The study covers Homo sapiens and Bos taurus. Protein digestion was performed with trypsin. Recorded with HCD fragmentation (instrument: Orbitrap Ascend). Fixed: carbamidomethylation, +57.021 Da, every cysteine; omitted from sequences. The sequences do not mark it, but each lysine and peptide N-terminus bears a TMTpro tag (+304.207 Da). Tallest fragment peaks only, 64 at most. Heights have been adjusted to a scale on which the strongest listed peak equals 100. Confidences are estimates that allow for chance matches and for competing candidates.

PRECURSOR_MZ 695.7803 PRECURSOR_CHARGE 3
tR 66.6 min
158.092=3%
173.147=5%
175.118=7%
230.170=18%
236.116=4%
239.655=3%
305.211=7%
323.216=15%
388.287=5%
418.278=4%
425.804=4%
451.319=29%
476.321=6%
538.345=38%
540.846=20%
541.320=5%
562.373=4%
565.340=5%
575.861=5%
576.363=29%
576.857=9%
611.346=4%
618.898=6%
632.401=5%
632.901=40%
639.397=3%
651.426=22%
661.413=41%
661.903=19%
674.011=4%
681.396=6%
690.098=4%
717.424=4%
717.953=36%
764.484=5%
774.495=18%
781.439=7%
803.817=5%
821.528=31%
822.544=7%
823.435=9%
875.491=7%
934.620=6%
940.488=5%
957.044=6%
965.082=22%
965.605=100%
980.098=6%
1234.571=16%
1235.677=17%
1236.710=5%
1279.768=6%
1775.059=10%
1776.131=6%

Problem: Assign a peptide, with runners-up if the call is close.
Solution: KITEAIGIISK 0.99

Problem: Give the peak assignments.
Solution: y1 at 451.319; y2 at 538.345; y3 at 651.426; y5 at 821.528; y6 at 934.620; b2++ at 425.804; b3++ at 476.321; b4++ at 540.846; b5++ at 576.363; b6++ at 632.901; b7++ at 661.413; b8++ at 717.953; b9++ at 774.495; precursor-NH3+++ at 690.098; cleaved tag at 305.211

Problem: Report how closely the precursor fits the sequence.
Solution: The mass error is -9.6 ppm, as the calculated m/z is 695.7870.